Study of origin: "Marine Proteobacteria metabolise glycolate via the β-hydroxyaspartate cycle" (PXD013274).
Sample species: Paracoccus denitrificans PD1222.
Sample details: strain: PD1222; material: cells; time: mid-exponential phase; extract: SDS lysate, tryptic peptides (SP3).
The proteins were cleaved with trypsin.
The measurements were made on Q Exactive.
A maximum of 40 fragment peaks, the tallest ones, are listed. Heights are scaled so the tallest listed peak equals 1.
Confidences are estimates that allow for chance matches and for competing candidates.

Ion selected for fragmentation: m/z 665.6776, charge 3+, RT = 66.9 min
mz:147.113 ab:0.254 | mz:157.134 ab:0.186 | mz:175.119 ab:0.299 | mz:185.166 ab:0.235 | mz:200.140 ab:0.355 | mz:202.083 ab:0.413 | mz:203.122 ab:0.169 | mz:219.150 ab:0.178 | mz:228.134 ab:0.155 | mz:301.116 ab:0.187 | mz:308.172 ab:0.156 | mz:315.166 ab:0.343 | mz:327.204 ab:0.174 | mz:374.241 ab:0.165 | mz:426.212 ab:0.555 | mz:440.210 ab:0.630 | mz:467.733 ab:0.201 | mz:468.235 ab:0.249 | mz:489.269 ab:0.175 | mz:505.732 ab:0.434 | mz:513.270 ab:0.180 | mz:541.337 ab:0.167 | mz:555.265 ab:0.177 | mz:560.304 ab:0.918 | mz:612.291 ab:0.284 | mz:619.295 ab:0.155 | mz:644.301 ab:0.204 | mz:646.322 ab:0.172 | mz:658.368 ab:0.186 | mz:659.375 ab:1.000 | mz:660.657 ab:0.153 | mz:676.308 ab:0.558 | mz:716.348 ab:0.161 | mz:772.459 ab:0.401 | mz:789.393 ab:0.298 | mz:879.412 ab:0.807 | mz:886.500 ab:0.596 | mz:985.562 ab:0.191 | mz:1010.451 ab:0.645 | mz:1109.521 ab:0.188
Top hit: LGHVHDGYMVNLVADNIK
P(correct): 0.99
Modified residues: none
Theoretical neutral mass: 1994.0044 Da
Error: +3.3 ppm
Backbone bonds with an ion: 11 of 17
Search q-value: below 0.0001
Protein: SIS domain-containing protein (Pden_2473, A1B4W6)
Position in protein: 214-231
Species: Paracoccus denitrificans
Order taken from the database: L1-H3, V4-G7, N16-I17
Peak labels:
mz:147.113 ab:0.254 y1 | mz:157.134 ab:0.186 n/a | mz:175.119 ab:0.299 n/a | mz:185.166 ab:0.235 n/a | mz:200.140 ab:0.355 internal NL-CO | mz:202.083 ab:0.413 n/a | mz:203.122 ab:0.169 n/a | mz:219.150 ab:0.178 n/a | mz:228.134 ab:0.155 internal NL | mz:301.116 ab:0.187 internal ADN | mz:308.172 ab:0.156 b3 | mz:315.166 ab:0.343 n/a | mz:327.204 ab:0.174 internal VNL | mz:374.241 ab:0.165 y3 | mz:426.212 ab:0.555 n/a | mz:440.210 ab:0.630 b8++ | mz:467.733 ab:0.201 n/a | mz:468.235 ab:0.249 n/a | mz:489.269 ab:0.175 y4 | mz:505.732 ab:0.434 b9++ | mz:513.270 ab:0.180 n/a | mz:541.337 ab:0.167 n/a | mz:555.265 ab:0.177 b10++ | mz:560.304 ab:0.918 y5 | mz:612.291 ab:0.284 b11++ | mz:619.295 ab:0.155 n/a | mz:644.301 ab:0.204 n/a | mz:646.322 ab:0.172 n/a | mz:658.368 ab:0.186 n/a | mz:659.375 ab:1.000 y6 | mz:660.657 ab:0.153 n/a | mz:676.308 ab:0.558 n/a | mz:716.348 ab:0.161 b7 | mz:772.459 ab:0.401 y7 | mz:789.393 ab:0.298 n/a | mz:879.412 ab:0.807 b8 | mz:886.500 ab:0.596 y8 | mz:985.562 ab:0.191 y9 | mz:1010.451 ab:0.645 b9 | mz:1109.521 ab:0.188 b10
Looks chimeric with: SNILLIGPTGC[+57.0215]GK (2+), giving 202.083 is b2, 315.166 is b3, 541.337 is b5, 676.308 is y7, 789.393 is y8